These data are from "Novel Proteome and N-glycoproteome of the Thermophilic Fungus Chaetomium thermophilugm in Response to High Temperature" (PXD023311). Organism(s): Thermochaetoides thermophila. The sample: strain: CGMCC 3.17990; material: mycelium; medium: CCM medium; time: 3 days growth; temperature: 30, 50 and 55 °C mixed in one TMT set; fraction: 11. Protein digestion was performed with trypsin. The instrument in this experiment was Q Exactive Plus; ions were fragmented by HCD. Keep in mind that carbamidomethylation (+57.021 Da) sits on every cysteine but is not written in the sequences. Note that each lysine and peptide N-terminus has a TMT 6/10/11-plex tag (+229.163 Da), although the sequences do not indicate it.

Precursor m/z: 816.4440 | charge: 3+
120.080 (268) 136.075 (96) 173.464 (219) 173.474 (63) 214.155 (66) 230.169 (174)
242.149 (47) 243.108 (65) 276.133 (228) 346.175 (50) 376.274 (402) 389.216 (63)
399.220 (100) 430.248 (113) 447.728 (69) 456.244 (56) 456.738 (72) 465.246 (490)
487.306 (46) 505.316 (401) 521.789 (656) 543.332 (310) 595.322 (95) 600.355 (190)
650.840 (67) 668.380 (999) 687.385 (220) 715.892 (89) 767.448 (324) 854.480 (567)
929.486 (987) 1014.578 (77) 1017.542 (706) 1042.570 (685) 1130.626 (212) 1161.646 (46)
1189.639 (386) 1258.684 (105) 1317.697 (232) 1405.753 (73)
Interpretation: EAIGSQNLFQIYSVYEK, probability 99%
PTMs: only the fixed ones
Theoretical neutral mass: 2446.3150 Da
Mass error: -2.0 ppm
Intensity explained: 80%
Bond coverage: 14 of 16
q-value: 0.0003
Source protein: Small glutamine-rich tetratricopeptide repeat-containing protein 2-like protein (CTHT_0031300, G0S4K2)
Protein positions: 57-73
Taxon: Chaetomium thermophilum
Precursor neutral mass: 2446.310 Da
Order taken from the database: E1-A2, Q6-N7
Matched peaks:
120.080 (268)(F immonium) 136.075 (96)(Y immonium) 173.464 (219)(?) 173.474 (63)(?) 214.155 (66)(int QI-CO) 230.169 (174)(intact tag)
242.149 (47)(int QI) 243.108 (65)(int QN) 276.133 (228)(int FQ) 346.175 (50)(?) 376.274 (402)(y1) 389.216 (63)(int LFQ)
399.220 (100)(?) 430.248 (113)(b2) 447.728 (69)(?) 456.244 (56)(?) 456.738 (72)(?) 465.246 (490)(?)
487.306 (46)(y2-H2O) 505.316 (401)(y2) 521.789 (656)(?) 543.332 (310)(b3) 595.322 (95)(?) 600.355 (190)(b4)
650.840 (67)(?) 668.380 (999)(y3) 687.385 (220)(b5) 715.892 (89)(?) 767.448 (324)(y4) 854.480 (567)(y5)
929.486 (987)(b7) 1014.578 (77)(a8) 1017.542 (706)(y6) 1042.570 (685)(b8) 1130.626 (212)(y7) 1161.646 (46)(a9)
1189.639 (386)(b9) 1258.684 (105)(y8) 1317.697 (232)(b10) 1405.753 (73)(y9)